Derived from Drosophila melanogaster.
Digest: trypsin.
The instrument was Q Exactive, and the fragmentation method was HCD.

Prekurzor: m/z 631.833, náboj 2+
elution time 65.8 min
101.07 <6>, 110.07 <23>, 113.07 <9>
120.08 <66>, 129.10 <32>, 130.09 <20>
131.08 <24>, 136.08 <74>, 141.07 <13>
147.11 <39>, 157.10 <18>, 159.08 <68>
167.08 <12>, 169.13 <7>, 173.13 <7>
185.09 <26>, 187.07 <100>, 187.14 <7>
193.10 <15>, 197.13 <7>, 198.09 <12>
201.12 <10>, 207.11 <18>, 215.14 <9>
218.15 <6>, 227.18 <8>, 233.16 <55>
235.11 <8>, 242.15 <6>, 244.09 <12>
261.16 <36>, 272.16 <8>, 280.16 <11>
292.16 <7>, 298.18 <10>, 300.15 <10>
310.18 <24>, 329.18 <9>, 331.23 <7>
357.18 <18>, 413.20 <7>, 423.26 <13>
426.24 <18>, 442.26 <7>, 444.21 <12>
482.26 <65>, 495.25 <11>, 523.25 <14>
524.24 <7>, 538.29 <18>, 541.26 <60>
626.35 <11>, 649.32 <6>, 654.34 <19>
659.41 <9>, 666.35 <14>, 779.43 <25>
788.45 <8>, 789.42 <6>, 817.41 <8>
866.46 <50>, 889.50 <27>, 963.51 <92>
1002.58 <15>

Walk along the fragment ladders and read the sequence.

The precursor at m/z 631.833 with charge 2+ has a neutral mass of 1261.651 Da.

The y series is read from the C-terminus and starts from water plus a proton (19.018):
y1 147.11: +128.09 = K
y2 310.18: +163.07 = Y
y3 423.26: +113.08 = L/I
y4 538.29: +115.03 = D
y5 666.35: +128.06 = Q
y6 779.43: +113.08 = L/I
y7 866.46: +87.03 = S
y8 963.51: +97.05 = P
Delta mass, final y ion to intact peptide (MH+): 299.15 = tentatively L/I + W, order unknown

b ions in order from the N-terminus, measured from a proton (1.007):
b? 187.07: +186.06 = tentatively W, or A + D, or E + G, order unknown
b? 300.15: +113.08 = L/I

That gives (186.06 Da)LPSLQDLYK; these steps do not settle the rest. L = Leu or Ile.

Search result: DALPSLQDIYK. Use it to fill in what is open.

186.06 Da is DA, whose residues add up to 186.064.
Whole peptide: calculated 1261.655 Da, measured 1261.651.

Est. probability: 99%
Ions assigned: 147.11 (y1+) | 310.18 (y2+) | 423.26 (y3+) | 538.29 (y4+) | 666.35 (y5+) | 779.43 (y6+) | 866.46 (y7+) | 963.51 (y8+) | 482.26 (y8++) | 187.07 (b2+) | 300.15 (b3+) | 129.10 (y1-H2O+) | 130.09 (y1-NH3+) | 292.16 (y2-H2O+) | 649.32 (y5-NH3+) | 159.08 (a2+) | 272.16 (a3+) | 157.10 (internal PS-CO) | 167.08 (internal PS-H2O) | 173.13 (internal SL-CO) | 185.09 (internal PS) | 201.12 (internal SL) | 242.15 (internal LQ) | 244.09 (internal QD) | 280.16 (internal LPS-H2O) | 298.18 (internal LPS) | 329.18 (internal SLQ) | 357.18 (internal LQD) | 426.24 (internal PSLQ) | 444.21 (internal SLQD) | 541.26 (internal PSLQD) | 654.34 (internal PSLQDI) | 101.07 (immonium Q) | 136.08 (immonium Y)